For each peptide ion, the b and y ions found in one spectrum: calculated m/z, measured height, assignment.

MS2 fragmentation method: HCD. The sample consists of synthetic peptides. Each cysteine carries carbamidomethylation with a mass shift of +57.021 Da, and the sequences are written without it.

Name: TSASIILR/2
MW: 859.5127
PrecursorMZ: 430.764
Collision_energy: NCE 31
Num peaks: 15
175.1190 18 y1
189.0870 43 b2
257.6892 2 y4 2+
260.1241 3 b3
288.2030 11 y2
301.2052 1 y5 2+
336.7238 1 y6 2+
347.1561 3 b4
401.2871 34 y3
460.2402 1 b5
514.3712 25 y4
601.4032 72 y5
672.4403 100 y6
686.4083 1 b7
759.4723 32 y7

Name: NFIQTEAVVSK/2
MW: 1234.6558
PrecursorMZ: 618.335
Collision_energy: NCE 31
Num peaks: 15
147.1128 100 y1
234.1448 14 y2
252.1630 1 y5 2+
262.1186 71 b2
333.2133 21 y3
375.2027 34 b3
432.2816 7 y4
503.3188 11 y5
632.3614 4 y6
733.3515 3 b6
733.4091 22 y7
804.3887 1 b7
861.4677 34 y8
974.5517 25 y9
1002.5255 2 b9

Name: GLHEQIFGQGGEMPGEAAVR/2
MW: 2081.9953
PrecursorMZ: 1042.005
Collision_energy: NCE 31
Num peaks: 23
171.1128 12 b2
175.1190 100 y1
308.1717 22 b3
416.2616 35 y4
437.2143 17 b4
565.2729 67 b5
678.3569 47 b6
699.3784 61 y7
703.3301 11 y14 2+
882.4468 5 b8
888.4227 39 y17 2+
1010.5054 11 b9
1016.4830 19 y10
1073.5044 21 y11
1201.5630 4 y12
1253.5909 4 b12
1258.5845 62 y13
1384.6315 59 b13
1405.6528 46 y14
1518.7369 5 y15
1646.7955 3 y16
1775.8381 8 y17
1908.8909 3 b19

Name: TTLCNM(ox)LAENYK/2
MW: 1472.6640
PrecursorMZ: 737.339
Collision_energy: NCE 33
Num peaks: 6
147.1128 8 y1
203.1026 9 b2
310.1761 4 y2
424.2191 8 y3
686.8154 1 y11 2+
737.3828 100 y6

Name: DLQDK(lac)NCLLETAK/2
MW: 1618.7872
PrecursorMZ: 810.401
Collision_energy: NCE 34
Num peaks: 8
147.1128 100 y1
218.1499 22 y2
229.1183 82 b2
319.1976 48 y3
448.2402 36 y4
473.7004 14 b7 2+
561.3243 35 y5
1172.5616 14 b9